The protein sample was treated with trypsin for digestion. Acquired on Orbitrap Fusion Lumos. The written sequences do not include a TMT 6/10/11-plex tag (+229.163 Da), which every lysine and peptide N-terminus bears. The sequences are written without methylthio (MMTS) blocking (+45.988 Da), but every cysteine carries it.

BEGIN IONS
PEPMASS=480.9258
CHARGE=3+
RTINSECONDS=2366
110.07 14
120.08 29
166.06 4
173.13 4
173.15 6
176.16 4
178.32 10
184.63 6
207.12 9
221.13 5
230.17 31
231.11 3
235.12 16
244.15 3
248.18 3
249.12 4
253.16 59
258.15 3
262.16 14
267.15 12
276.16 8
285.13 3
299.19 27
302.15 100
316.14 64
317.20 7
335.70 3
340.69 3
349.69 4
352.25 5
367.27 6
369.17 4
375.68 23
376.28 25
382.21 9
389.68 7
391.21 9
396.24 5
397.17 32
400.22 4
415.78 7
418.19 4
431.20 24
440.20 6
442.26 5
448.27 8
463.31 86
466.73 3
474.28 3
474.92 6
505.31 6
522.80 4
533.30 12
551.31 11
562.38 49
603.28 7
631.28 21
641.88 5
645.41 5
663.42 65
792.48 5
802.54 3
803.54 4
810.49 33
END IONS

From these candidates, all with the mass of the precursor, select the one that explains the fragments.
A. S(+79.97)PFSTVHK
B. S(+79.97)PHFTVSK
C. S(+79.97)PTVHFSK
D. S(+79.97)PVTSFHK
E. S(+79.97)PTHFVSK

S(+79.97)PHFTVSK, listed as B.

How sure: near certain, 99%
Matched peaks: y1 (376.28) | y2 (463.31) | y3 (562.38) | y4 (663.42) | y5 (810.49) | y6(2+) (474.28) | y7(2+) (522.80) | b1 (397.17) | b3 (631.28) | b3(2+) (316.14) | b4(2+) (389.68) | b5(2+) (440.20) | y4-H2O (645.41) | y5-H2O (792.48) | b2-H3PO4 (396.24) | b3-H3PO4 (533.30) | b3-H3PO4(2+) (267.15) | b4-H3PO4(2+) (340.69) | b5-H3PO4(2+) (391.21) | b5-H2O(2+) (431.20) | a1 (369.17) | a3 (603.28) | precursor-H3PO4(3+) (448.27) | precursor-H2O(3+) (474.92) | PH-CO internal (207.12) | FT-CO internal (221.13) | FT-H2O internal (231.11) | PH internal (235.12) | FT internal (249.12) | HF internal (285.13) | imm. H (110.07) | imm. F (120.08) | intact tag (230.17)